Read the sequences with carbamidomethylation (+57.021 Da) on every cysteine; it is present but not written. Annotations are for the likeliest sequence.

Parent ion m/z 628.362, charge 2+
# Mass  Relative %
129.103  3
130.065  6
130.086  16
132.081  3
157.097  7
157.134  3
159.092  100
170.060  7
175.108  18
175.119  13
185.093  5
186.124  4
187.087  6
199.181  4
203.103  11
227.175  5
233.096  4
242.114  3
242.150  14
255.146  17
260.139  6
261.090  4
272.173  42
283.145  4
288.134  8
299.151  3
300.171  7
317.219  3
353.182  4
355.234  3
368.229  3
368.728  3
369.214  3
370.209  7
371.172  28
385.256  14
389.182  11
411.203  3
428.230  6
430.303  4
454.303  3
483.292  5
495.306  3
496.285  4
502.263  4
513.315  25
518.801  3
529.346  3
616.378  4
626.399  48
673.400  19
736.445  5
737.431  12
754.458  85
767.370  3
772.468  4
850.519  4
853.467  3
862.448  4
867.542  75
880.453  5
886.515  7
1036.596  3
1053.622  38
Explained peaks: 175.119: y1 | 272.173: y2 | 385.256: y3 | 513.315: y4 | 626.399: y5 | 754.458: y6 | 867.542: y7 | 1053.622: y8 | 203.103: b2 | 389.182: b3 | 502.263: b4 | 255.146: y2-NH3 | 368.229: y3-NH3 | 495.306: y4-H2O | 496.285: y4-NH3 | 737.431: y6-NH3 | 850.519: y7-NH3 | 1036.596: y8-NH3 | 518.801: y8-NH3^2+ | 185.093: b2-H2O | 371.172: b3-H2O | 175.108: a2 | 242.150: int LQ | 260.139: int TW-CO | 288.134: int TW | 300.171: int WL | 355.234: int LQL | 370.209: int QLQ | 428.230: int WLQ | 483.292: int LQLQ | 159.092: immonium W
Sequence: TTWLQLQIPR [0.99]
Monoisotopic mass: 1254.7085 Da | Intensity explained: 79% | Bond coverage: 8 of 9 | Taxon: Homo sapiens | Precursor neutral mass: 1254.709 Da | Stretches of unproven order: none

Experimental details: Taxon: Homo sapiens. Experimental condition: clinical group: histologically normal; time: adult; material: monocytes; extract: basic reversed-phase peptide fractionation; method: basic reversed-phase fractionation, LTQ Orbitrap Elite; fraction: 05. Fragmentation by HCD.